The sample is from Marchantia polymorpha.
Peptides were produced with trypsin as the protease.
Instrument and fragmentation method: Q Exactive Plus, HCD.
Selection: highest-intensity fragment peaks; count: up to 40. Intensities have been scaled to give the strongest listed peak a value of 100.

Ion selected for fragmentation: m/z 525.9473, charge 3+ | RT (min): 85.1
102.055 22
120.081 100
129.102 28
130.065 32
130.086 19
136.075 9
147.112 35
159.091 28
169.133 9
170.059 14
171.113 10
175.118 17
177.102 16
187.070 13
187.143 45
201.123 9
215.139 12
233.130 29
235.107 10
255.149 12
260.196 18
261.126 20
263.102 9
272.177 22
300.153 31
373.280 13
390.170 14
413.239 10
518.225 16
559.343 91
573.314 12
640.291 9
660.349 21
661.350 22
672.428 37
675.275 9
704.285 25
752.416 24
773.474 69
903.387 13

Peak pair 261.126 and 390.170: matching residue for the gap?
The spacing comes out at 129.044. That corresponds to glutamate (E), residue mass 129.043.

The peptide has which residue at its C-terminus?
Lysine (K).

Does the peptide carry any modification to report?
Yes, this peptide carries oxidation on M1.

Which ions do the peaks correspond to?
147.112 = y1; 260.196 = y2; 373.280 = y3; 187.143 = y3^2; 559.343 = y5; 672.428 = y6; 773.474 = y7; 261.126 = b2; 390.170 = b3; 518.225 = b5; 704.285 = b7; 129.102 = y1-H2O; 130.086 = y1-NH3; 640.291 = b7-CH4SO; 233.130 = a2; 171.113 = internal-LG; 187.070 = internal-EG; 201.123 = internal-VT; 215.139 = internal-TL; 300.153 = internal-IEG; 413.239 = internal-LGEL; 102.055 = E immonium

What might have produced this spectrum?
M[Oxidation]IEGAEGVTLGELLK, high

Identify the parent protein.
Phospholipase D (Mp_3g10710, A0AAF6AZG3), residues 250 to 264; it is shared, with other genes numbering 1.

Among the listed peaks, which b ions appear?
b2, b3, b5 and b7.

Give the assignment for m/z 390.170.
m/z 390.170 is b3: the first 3 residues (MIE), charge 1+.